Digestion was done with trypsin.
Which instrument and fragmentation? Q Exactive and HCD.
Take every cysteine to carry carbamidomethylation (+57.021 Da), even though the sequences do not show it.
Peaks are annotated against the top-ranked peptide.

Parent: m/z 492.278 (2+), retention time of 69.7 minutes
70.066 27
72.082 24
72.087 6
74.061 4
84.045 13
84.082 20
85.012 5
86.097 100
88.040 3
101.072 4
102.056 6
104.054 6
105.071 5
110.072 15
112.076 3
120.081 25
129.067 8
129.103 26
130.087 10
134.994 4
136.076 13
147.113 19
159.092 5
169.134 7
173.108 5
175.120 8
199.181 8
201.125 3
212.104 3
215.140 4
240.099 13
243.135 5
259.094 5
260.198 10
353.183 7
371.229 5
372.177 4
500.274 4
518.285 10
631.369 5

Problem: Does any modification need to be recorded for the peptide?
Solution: The answer is yes: cyclisation to pyroglutamate on the N-terminus.

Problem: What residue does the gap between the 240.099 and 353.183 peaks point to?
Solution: The separation is 113.084, consistent with leucine or isoleucine (L/I) at residue mass 113.084.

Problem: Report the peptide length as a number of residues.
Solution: The peptide has 8 residues.

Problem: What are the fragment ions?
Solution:
m/z 147.113: y1
m/z 260.198: y2
m/z 518.285: y4
m/z 631.369: y5
m/z 240.099: b2
m/z 353.183: b3
m/z 129.103: y1-H2O
m/z 130.087: y1-NH3
m/z 371.229: y3-H2O
m/z 500.274: y4-H2O
m/z 84.045: a1
m/z 212.104: a2
m/z 215.140: IE-CO internal
m/z 243.135: IE internal
m/z 259.094: EE internal
m/z 372.177: IEE internal
m/z 84.082: K-NH3 immonium
m/z 86.097: L/I immonium
m/z 101.072: Q immonium
m/z 102.056: E immonium

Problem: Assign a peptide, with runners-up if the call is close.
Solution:
1. (pyro)-QQLIEEIK | high, 99%

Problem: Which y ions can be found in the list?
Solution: y1, y2, y4 and y5.